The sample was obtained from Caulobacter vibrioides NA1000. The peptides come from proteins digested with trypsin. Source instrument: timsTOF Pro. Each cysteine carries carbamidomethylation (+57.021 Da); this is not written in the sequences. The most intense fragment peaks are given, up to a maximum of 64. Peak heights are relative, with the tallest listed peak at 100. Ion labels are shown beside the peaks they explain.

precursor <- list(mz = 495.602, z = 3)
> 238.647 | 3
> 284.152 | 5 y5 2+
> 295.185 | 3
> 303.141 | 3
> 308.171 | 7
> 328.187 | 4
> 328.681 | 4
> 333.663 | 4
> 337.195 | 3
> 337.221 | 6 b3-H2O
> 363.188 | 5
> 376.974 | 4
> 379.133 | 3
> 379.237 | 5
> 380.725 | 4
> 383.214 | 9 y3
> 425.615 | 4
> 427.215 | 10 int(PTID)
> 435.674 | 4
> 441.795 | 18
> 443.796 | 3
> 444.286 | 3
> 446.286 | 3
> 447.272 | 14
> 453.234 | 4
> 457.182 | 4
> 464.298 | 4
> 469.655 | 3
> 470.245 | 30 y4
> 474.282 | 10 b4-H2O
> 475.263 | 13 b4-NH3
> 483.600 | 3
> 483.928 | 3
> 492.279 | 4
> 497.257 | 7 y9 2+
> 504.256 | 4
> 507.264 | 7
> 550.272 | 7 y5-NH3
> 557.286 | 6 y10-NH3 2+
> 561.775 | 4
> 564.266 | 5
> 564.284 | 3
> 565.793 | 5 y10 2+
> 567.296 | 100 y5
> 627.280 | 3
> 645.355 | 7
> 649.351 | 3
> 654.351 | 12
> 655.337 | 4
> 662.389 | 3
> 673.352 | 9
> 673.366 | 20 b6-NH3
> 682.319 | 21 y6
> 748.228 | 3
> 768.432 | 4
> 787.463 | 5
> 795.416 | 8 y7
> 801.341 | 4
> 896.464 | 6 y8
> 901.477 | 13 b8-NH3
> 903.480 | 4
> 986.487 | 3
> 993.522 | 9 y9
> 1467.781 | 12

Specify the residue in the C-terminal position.
Arginine (R).

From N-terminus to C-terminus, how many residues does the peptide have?
It has 13 residues.

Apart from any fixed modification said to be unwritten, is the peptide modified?
No, there is none to report.

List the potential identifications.
#1 QLLHPTIDPSAHR, confident

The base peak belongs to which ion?
The peak at m/z 567.296 belongs to y5, i.e. the last 5 residues (PSAHR), charge 1+.

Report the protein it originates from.
Pyruvate, phosphate dikinase (CCNA_01538, A0A0H3C7L8), residues 397 to 409.

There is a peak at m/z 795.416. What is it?
The peak at m/z 795.416 is assigned to y7, which represents the last 7 residues (IDPSAHR), charge 1+.

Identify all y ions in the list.
y3, y4, y5, y6, y7, y8, y9 and y10.